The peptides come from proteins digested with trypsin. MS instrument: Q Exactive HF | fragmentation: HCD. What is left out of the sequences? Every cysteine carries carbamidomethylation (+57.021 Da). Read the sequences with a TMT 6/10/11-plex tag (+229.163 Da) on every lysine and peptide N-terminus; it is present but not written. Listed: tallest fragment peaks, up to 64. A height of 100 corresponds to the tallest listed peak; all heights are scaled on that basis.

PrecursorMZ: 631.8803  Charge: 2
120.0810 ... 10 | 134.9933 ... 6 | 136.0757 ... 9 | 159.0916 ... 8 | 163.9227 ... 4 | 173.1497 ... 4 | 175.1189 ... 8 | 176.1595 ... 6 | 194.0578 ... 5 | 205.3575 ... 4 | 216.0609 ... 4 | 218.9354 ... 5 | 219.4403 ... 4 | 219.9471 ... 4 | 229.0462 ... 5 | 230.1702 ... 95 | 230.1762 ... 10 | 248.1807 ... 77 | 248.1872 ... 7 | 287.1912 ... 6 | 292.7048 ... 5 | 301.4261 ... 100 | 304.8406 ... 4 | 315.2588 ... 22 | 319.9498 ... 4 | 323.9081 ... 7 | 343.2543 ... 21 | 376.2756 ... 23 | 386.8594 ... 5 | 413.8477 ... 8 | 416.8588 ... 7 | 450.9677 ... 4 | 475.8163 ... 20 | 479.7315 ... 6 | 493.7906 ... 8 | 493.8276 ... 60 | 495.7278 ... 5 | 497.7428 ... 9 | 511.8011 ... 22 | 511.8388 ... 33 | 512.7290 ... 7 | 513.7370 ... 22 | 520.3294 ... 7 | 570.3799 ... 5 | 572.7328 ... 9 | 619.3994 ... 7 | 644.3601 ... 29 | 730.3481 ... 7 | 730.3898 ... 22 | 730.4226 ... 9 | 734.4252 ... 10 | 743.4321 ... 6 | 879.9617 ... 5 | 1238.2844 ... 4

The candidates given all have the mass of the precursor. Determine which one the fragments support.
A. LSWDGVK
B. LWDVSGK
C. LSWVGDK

Result: B, LWDVSGK.

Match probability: 95%
Fragment assignments:
376.28,y1 +K
520.33,y3 +SG
619.40,y4 +V
734.43,y5 +D
343.25,b1 +L
644.36,b3 +WD
743.43,b4 +V
315.26,a1
159.09,W immonium
230.17,intact tag